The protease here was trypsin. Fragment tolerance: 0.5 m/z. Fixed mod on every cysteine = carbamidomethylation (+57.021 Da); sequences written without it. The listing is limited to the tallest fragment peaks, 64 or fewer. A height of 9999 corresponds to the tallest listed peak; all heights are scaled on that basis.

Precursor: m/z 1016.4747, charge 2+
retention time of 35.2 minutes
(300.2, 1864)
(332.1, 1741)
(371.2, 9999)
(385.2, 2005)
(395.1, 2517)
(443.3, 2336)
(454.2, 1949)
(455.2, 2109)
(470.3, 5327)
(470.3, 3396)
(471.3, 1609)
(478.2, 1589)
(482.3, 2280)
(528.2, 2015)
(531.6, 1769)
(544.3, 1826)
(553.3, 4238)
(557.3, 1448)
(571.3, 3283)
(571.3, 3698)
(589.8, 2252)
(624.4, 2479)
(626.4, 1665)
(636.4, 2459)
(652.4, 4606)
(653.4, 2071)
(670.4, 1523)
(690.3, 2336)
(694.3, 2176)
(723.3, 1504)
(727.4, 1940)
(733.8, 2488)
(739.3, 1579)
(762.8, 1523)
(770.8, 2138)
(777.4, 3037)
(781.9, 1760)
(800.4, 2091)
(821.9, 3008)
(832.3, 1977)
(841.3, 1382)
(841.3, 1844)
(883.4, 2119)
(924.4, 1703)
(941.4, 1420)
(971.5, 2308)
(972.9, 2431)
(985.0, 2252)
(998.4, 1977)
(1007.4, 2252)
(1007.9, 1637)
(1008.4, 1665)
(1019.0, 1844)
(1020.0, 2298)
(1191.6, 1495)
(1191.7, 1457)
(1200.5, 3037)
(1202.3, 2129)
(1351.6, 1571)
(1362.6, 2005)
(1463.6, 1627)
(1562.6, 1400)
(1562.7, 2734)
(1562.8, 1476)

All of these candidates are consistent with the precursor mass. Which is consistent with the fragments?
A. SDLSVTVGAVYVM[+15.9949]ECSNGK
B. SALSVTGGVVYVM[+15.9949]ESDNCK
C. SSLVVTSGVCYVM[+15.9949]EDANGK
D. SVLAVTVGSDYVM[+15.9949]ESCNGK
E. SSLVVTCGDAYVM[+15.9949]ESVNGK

Choice D, SVLAVTVGSDYVM[+15.9949]ESCNGK. Matched b and y ions stand at 5 for A, 2 for B, 3 for C, 15 for D and 3 for E.

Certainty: very strong
Fragment matches: {"300.2": "b3", "371.2": "b4", "470.3": "b5", "478.2": "y4", "553.3": "b6-H2O", "571.3": "b6", "652.4": "b7-H2O", "653.4": "b7-H2O M+1", "670.4": "b7", "694.3": "y6", "727.4": "b8", "781.9": "y14++", "841.3": "y7", "972.9": "y18++", "1007.4": "parent-H2O++", "1191.6": "b12", "1362.6": "y12", "1562.7": "y14"}